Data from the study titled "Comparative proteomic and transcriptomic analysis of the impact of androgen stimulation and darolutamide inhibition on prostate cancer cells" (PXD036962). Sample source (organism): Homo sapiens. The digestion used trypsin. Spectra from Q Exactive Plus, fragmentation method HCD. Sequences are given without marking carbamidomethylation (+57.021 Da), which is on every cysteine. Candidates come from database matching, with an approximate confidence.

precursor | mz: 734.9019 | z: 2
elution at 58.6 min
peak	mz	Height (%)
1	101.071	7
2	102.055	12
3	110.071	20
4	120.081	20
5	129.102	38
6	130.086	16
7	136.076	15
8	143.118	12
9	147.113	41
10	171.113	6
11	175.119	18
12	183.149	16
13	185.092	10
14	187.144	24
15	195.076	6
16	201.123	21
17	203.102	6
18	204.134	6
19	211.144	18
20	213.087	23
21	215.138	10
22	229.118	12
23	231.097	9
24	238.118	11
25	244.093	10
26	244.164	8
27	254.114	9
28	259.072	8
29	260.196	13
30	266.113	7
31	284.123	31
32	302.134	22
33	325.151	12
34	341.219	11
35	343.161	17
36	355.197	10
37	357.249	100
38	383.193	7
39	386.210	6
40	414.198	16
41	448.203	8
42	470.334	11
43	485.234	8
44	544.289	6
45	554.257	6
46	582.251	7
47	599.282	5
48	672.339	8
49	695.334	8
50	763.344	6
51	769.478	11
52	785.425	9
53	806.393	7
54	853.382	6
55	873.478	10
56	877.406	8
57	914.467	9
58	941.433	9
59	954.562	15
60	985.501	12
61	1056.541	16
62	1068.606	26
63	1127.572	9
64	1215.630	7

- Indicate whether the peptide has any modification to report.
  No, nothing to report.

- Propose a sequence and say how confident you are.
  ETAVNGQGELIPLK (prob. 99%)

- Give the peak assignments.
  m/z 101.071: Q immonium
m/z 102.055: a1
m/z 129.102: y1-H2O
m/z 130.086: y1-NH3
m/z 147.113: y1
m/z 203.102: a2
m/z 213.087: b2-H2O
m/z 231.097: b2
m/z 260.196: y2
m/z 284.123: b3-H2O
m/z 302.134: b3
m/z 357.249: y3
m/z 383.193: b4-H2O
m/z 470.334: y4
m/z 554.257: b6-H2O
m/z 769.478: y7
m/z 954.562: y9
m/z 1068.606: y10

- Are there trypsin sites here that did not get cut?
  The peptide contains none.